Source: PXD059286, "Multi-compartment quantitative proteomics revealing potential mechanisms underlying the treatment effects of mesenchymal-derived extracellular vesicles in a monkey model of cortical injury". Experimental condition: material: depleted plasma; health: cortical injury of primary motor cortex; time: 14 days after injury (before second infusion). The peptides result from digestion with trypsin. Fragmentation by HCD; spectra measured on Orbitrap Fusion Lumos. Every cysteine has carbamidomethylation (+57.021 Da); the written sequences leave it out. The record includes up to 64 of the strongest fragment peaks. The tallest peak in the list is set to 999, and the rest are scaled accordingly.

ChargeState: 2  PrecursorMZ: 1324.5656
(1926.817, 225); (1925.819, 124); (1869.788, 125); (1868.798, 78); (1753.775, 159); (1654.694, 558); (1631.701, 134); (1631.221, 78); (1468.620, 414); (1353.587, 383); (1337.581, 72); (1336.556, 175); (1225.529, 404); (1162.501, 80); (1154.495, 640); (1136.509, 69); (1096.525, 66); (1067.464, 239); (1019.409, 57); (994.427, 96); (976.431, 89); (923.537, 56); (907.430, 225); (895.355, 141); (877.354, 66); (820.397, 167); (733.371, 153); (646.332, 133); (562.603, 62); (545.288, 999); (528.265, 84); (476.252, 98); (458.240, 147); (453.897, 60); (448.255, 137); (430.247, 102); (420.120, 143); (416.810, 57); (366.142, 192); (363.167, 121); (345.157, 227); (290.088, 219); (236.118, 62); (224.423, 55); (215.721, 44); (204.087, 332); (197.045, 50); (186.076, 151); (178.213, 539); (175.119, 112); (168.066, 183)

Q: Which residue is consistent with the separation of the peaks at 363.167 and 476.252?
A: Gap: 113.085 | Match: leucine or isoleucine (L/I) | Residue mass: 113.084

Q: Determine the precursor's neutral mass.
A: Result 2647.117 Da; calc: (m/z − 1.00728) × 2.

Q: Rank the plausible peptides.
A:
- FGGTICSGDVWDQASCSSSTPCIR (very high, 99%)

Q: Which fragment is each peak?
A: 175.119 [y1+], 345.157 [b4-H2O+], 363.167 [b4+], 420.120 [int(CSGD)], 448.255 [a5+], 458.240 [b5-H2O+], 476.252 [b5+], 528.265 [y4-NH3+], 545.288 [y4+], 646.332 [y5+], 733.371 [y6+], 820.397 [y7+], 877.354 [b9-H2O+], 895.355 [b9+], 907.430 [y8+], 976.431 [b10-H2O+], 994.427 [b10+], 1067.464 [y9+], 1154.495 [y10+], 1162.501 [b11-H2O+], 1225.529 [y11+], 1336.556 [y12-NH3+], 1353.587 [y12+], 1468.620 [y13+], 1654.694 [y14+], 1753.775 [y15+], 1868.798 [y16+], 1869.788 [y16+ 13C], 1925.819 [y17+], 1926.817 [y17+ 13C]

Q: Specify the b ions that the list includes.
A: b4, b5, b9 and b10.

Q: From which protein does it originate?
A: MACPF domain-containing protein (EGK_00816, G7MH96), residues 69 to 92 (not unique: other genes encoding it, 1).

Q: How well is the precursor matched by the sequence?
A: The m/z calculates to 1324.5623, so the error is +2.5 ppm.

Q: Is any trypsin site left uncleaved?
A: No.